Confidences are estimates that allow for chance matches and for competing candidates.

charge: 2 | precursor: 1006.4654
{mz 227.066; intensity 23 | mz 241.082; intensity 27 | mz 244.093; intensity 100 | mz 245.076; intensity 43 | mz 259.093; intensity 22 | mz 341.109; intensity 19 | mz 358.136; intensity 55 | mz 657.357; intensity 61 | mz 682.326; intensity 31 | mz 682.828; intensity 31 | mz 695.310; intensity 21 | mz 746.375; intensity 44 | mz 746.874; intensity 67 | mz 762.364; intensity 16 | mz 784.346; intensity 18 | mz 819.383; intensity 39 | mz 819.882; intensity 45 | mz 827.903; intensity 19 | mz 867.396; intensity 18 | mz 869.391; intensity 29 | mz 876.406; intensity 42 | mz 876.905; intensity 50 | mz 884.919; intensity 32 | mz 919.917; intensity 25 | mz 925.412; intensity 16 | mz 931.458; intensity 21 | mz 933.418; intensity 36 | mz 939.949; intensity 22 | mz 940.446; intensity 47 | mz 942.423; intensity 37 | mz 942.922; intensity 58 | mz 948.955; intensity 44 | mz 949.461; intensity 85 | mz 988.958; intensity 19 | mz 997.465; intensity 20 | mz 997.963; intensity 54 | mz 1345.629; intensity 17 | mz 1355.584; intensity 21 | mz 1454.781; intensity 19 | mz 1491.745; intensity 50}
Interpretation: none found
Observed mass: 2010.916 Da

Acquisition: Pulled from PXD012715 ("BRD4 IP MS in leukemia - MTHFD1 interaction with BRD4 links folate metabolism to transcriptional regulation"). Species sampled: Homo sapiens. Conditions of this sample: material: nuclear extract of leukemia cells; extract: BRD4 immunopurification, on-bead digest. Cleavage enzyme: trypsin. Instrument = Q Exactive; fragmentation = HCD.